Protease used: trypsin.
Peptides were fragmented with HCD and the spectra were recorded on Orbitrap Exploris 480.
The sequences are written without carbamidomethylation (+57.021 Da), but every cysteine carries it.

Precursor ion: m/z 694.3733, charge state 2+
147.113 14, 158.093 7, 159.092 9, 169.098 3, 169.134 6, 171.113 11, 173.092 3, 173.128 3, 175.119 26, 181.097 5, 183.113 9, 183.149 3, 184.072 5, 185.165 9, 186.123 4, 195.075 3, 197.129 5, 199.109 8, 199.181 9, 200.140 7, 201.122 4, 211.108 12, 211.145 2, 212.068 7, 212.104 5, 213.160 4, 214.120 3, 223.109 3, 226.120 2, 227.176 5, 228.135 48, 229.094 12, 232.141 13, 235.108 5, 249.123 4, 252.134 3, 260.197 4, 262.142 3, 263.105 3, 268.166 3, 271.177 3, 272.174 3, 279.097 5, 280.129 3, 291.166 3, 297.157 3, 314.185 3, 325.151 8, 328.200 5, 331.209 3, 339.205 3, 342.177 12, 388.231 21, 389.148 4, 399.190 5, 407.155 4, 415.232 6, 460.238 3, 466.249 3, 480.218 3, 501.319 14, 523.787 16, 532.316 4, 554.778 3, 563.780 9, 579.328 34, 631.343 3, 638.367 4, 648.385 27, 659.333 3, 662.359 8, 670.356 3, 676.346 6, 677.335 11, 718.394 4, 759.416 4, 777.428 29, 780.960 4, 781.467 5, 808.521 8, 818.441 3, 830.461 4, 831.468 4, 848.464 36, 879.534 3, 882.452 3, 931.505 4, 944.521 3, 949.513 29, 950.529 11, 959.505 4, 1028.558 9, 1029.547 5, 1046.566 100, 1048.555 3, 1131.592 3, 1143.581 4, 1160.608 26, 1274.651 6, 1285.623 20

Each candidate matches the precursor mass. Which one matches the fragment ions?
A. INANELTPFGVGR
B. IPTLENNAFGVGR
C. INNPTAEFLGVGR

(C)

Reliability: 99%
Fragment assignments:
mz,ion
175.119,y1+
232.141,y2+
331.209,y3+
388.231,y4+
501.319,y5+
648.385,y6+
777.428,y7+
848.464,y8+
949.513,y9+
1046.566,y10+
523.787,y10++
1160.608,y11+
1274.651,y12+
228.135,b2+
342.177,b3+
158.093,y1-NH3+
759.416,y7-H2O+
830.461,y8-H2O+
931.505,y9-H2O+
1028.558,y10-H2O+
1029.547,y10-NH3+
1143.581,y11-NH3+
211.108,b2-NH3+
325.151,b3-NH3+
200.140,a2+
314.185,a3+
171.113,internal LG
173.092,internal TA
181.097,internal PT-H2O
199.109,internal PT
212.104,internal NP
214.120,internal GVG
229.094,internal NN
399.190,internal PTAE